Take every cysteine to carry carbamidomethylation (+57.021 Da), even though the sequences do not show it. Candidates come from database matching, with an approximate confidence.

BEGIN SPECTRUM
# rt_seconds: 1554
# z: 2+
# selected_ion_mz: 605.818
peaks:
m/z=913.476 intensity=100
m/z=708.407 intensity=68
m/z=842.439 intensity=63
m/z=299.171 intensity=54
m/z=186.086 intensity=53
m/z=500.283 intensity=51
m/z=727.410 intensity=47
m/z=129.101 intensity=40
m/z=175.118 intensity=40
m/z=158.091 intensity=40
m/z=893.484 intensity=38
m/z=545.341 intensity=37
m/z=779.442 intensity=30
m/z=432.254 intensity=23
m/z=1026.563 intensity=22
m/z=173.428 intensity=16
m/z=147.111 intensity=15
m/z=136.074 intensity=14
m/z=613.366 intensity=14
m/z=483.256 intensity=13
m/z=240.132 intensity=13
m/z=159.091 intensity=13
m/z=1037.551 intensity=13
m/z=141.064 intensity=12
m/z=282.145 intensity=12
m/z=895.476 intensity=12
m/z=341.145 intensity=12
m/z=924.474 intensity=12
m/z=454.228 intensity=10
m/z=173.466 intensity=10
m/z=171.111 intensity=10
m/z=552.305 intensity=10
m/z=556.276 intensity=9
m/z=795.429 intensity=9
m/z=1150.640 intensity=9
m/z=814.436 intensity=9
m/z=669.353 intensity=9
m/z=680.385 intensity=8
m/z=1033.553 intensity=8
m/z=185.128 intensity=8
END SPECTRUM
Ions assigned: 175.118 (y1); 432.254 (y4); 545.341 (y5); 708.407 (y6); 779.442 (y7); 893.484 (y8); 171.111 (b2); 158.091 (y1-NH3); 136.074 (Imm-Y)
Proposed peptide: LGM(+15.99)NAYLSVAR, very high, 99%
Mods: oxidation on M3; Chemical formula: C52H87N15O16S; Theoretical neutral mass: 1209.6176 Da; Explained intensity: 30%; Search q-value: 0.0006; Taxon: Fusobacterium nucleatum; Order not shown by the fragments: L1-G2, S8-A10
Another precursor seems to contribute: NALANNIPIDR (2+, m/z 605.83): 186.086 (b2); 299.171 (b3); 500.283 (y4); 613.366 (y5); 727.410 (y6)

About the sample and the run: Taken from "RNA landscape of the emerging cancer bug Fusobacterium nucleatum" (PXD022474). The material is from Fusobacterium nucleatum subsp. nucleatum ATCC 23726. Recorded for this sample: strain: ATCC 23726. Protease: trypsin. Instrument used: Orbitrap Fusion. Fragmentation used: HCD.